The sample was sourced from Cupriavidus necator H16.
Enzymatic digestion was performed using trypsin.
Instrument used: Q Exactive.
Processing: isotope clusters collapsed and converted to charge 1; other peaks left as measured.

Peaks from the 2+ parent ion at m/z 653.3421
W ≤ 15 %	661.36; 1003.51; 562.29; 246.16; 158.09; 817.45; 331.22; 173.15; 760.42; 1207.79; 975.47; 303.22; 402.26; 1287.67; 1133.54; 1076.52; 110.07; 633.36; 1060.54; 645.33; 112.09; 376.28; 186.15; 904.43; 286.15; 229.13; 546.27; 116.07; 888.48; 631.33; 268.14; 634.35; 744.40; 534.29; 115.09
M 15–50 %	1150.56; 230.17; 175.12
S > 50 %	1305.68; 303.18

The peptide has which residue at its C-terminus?
Arginine (R)

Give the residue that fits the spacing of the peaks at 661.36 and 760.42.
The residue matching the gap of 99.06 is valine (V), residue mass 99.07.

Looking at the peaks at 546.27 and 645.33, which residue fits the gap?
The separation is 99.06, consistent with valine (V) at residue mass 99.07.

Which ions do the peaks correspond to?
immonium R-17 (112.09), y1-17 (158.09), y1 (175.12), y2-17 (229.13), tag ion (230.17), y2 (246.16), y3-17 (286.15), y3 (303.18), a1 (303.22), b1 (331.22), b2 (402.26), a3 (534.29), y6 (546.27), b3 (562.29), a4 (633.36), y7 (645.33), b4 (661.36), y8 (744.40), b5 (760.42), b6 (817.45), b7 (888.48), y9 (904.43), y10 (975.47), b8 (1003.51), b9 (1060.54), precursor (1305.68)

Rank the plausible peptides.
1) [+229.1629]-TAC[+57.0215]VVGADGAR - 0.99

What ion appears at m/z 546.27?
m/z 546.27, ion y6, the last 6 residues (GADGAR), charge 1+.